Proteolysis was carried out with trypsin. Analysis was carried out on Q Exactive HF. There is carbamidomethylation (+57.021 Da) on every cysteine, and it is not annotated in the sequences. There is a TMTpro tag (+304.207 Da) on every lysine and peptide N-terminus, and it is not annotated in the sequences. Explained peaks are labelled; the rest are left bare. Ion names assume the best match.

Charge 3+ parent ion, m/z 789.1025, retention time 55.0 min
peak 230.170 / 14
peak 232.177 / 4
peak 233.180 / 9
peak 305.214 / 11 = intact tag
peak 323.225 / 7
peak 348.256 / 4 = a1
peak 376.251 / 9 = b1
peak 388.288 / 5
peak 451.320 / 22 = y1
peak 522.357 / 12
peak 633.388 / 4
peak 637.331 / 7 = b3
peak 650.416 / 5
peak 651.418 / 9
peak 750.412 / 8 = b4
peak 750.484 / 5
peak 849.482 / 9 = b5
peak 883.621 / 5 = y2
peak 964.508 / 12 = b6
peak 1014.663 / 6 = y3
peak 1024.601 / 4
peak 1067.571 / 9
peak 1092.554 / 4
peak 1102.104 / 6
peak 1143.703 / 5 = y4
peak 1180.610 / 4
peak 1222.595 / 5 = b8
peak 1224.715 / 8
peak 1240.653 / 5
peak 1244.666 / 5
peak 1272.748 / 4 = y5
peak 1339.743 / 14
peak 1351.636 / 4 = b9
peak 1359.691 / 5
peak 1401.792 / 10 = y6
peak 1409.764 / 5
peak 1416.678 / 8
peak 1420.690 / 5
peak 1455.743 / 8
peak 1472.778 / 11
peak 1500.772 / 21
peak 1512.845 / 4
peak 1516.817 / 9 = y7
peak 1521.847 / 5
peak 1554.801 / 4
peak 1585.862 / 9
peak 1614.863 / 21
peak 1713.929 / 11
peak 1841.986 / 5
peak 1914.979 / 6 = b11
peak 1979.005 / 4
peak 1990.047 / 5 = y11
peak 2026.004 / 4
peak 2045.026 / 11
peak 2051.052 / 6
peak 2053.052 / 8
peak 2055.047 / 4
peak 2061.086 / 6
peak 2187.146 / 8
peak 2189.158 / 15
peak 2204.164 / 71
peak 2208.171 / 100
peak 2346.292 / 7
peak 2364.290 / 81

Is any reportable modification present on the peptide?
The answer is no.

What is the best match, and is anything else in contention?
ATCLVDEEEMKK
ID confidence: 99%

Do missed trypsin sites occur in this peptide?
Missed cleavages: 1; C-terminal to K11.

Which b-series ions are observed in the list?
b1, b3, b4, b5, b6, b8, b9 and b11.